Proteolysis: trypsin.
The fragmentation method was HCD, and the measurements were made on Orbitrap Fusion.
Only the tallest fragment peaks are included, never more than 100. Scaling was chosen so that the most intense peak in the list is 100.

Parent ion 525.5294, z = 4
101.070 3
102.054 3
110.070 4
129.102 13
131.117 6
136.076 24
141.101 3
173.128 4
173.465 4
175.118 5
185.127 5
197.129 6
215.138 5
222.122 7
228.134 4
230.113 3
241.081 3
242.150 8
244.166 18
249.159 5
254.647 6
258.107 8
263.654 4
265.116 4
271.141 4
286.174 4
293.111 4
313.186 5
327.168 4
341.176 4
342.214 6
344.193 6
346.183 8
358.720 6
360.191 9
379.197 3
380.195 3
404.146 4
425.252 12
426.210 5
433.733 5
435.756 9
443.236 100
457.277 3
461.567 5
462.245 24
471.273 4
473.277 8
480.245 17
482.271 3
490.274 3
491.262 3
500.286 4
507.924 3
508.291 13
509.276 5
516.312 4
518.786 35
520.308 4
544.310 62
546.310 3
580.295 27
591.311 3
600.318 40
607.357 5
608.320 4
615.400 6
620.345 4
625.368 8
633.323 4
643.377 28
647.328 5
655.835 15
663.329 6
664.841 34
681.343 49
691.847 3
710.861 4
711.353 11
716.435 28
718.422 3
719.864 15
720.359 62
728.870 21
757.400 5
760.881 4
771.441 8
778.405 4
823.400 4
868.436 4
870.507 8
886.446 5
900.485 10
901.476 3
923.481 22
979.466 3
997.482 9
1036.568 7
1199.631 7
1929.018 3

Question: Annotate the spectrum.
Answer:
m/z 175.118: y1 +R
m/z 346.183: y3 +GN
m/z 443.236: y4 +P
m/z 222.122: y4(2+)
m/z 580.295: y5 +H
m/z 681.343: y6 +T
m/z 341.176: y6(2+)
m/z 923.481: y7 +K(gg)
m/z 462.245: y7(2+)
m/z 1036.568: y8 +L
m/z 518.786: y8(2+)
m/z 1199.631: y9 +Y
m/z 600.318: y9(2+)
m/z 664.841: y10(2+) +E
m/z 728.870: y11(2+) +Q
m/z 778.405: y12(2+) +V
m/z 342.214: b4
m/z 544.310: b6 +TT
m/z 643.377: b7 +V
m/z 771.441: b8 +Q
m/z 900.485: b9 +E
m/z 426.210: y4-NH3
m/z 663.329: y6-H2O
m/z 591.311: y9-H2O(2+)
m/z 655.835: y10-H2O(2+)
m/z 719.864: y11-H2O(2+)
m/z 720.359: y11-NH3(2+)
m/z 425.252: b5-H2O
m/z 263.654: b6-H2O(2+)
m/z 625.368: b7-H2O
m/z 313.186: b7-H2O(2+)
m/z 516.312: a6
m/z 228.134: int(VQ)
m/z 230.113: int(QE-CO)
m/z 258.107: int(QE)
m/z 265.116: int(EY-CO)
m/z 293.111: int(EY)
m/z 344.193: int(K(gg)T)
m/z 457.277: int(LK(gg)T)
m/z 620.345: int(YLK(gg)T)
m/z 101.070: imm Q
m/z 102.054: imm E
m/z 110.070: imm H
m/z 136.076: imm Y

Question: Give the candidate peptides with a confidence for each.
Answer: KAAATTVQEYLK(gg)THPGNR, probability 99%